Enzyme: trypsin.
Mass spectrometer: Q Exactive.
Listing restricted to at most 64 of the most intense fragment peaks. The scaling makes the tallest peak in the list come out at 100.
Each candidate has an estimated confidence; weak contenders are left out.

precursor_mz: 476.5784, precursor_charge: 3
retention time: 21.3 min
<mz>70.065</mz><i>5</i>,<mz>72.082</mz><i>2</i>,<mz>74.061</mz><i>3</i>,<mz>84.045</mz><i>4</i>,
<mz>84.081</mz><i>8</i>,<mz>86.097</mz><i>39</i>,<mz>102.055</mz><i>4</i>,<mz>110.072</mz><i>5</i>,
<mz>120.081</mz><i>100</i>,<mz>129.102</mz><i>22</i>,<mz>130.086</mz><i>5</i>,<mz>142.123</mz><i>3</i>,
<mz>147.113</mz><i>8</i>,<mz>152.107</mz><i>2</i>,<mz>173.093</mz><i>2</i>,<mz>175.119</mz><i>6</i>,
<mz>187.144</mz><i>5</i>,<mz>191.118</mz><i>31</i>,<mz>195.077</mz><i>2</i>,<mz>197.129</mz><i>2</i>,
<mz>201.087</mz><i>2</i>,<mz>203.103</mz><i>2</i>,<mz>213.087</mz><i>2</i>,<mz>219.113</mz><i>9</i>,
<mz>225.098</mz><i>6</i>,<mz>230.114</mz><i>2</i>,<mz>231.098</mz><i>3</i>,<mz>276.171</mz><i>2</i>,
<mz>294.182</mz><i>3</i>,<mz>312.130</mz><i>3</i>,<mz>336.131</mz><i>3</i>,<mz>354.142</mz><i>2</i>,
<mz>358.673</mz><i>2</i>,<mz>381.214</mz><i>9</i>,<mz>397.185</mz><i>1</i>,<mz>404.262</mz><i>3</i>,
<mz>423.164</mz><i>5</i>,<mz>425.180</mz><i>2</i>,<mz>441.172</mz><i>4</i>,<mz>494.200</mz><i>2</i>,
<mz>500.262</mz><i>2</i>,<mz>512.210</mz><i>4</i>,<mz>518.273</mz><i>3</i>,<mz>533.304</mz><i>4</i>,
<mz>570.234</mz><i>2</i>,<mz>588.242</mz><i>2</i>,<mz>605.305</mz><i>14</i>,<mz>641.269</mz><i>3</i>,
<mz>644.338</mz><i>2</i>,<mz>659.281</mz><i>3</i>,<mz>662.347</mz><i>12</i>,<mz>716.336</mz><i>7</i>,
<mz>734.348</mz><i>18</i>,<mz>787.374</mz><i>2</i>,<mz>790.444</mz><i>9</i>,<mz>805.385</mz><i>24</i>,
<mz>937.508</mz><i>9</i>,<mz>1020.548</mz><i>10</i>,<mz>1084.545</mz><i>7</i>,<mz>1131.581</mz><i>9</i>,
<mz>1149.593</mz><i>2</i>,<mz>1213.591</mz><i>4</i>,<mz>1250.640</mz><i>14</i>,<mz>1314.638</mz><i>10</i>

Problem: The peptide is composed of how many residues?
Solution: Peptide length = 11 residues.

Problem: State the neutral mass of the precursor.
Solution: Multiplying (m/z − 1.00728) by 3 gives a neutral mass of 1426.713 Da.

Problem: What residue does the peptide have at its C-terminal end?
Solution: Arginine, written R.

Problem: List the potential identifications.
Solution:
#1 LTEM[+15.9949]FKEETKR, 0.99

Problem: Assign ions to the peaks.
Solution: 74.06 -> imm. T; 84.05 -> imm. E-H2O; 84.08 -> imm. K-NH3; 86.10 -> imm. L/I; 102.06 -> imm. E; 120.08 -> imm. F; 175.12 -> y1; 187.14 -> a2; 197.13 -> b2-H2O; 203.10 -> internal-TE-CO; 213.09 -> internal-TE-H2O; 231.10 -> internal-TE; 276.17 -> internal-FK; 404.26 -> y3; 533.30 -> y4; 644.34 -> y5-H2O; 662.35 -> y5; 790.44 -> y6; 937.51 -> y7; 1020.55 -> y8-CH4SO; 1084.55 -> y8; 1149.59 -> y9-CH4SO; 1213.59 -> y9; 1250.64 -> y10-CH4SO; 1314.64 -> y10
Likely also present: FAESHSFK/2 at m/z 476.73, with 147.11 -> y1; 219.11 -> b2; 294.18 -> y2; 381.21 -> y3; 518.27 -> y4; 605.31 -> y5; 659.28 -> b6; 734.35 -> y6; 805.39 -> y7